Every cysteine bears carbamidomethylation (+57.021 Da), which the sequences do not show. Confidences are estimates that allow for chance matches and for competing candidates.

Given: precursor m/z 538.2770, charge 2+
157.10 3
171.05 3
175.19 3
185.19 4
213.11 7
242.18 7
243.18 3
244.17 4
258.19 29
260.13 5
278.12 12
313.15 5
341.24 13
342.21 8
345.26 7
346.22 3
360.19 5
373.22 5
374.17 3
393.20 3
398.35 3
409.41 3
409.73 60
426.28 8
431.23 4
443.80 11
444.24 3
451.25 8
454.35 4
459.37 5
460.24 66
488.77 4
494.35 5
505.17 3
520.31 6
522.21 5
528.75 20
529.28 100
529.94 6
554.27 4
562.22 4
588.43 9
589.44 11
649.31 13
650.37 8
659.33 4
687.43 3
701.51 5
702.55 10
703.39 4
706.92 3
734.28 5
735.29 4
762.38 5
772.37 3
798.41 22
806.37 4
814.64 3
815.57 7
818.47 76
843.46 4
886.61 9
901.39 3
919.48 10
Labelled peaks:
mz,ion
175.19,y1
258.19,b3
409.73,y7++
426.28,b5
451.25,y3
460.24,y8++
522.21,y4
529.28,precursor-H2O++
554.27,b6
650.37,y5
772.37,b8
818.47,y7
919.48,y8
Rank 1: GVTPAQAFER
Est. probability: 99%
Other possibilities: none
Calculated mass: 1074.5458 Da
Intensity explained: 55%
Bonds covered: 7 of 9
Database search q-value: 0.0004
Source protein: Uncharacterized protein (AB1Y20_015074, A0AB34K0B6)
Residues: 283-292
Organism: Prymnesium parvum

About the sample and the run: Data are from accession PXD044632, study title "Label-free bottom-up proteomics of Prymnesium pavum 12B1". The sample was prepared from Prymnesium parvum. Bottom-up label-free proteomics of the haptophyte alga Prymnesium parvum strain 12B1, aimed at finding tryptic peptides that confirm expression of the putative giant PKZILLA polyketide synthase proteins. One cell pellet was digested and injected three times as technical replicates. Sample details: strain: 12B1; material: lyophilized cell pellet; extract: tryptic peptides (urea/SDS lysate). The sample was digested using trypsin. Precursors were fragmented using CID; instrument: Orbitrap Fusion. Expect fragment mass errors of up to 0.5 m/z.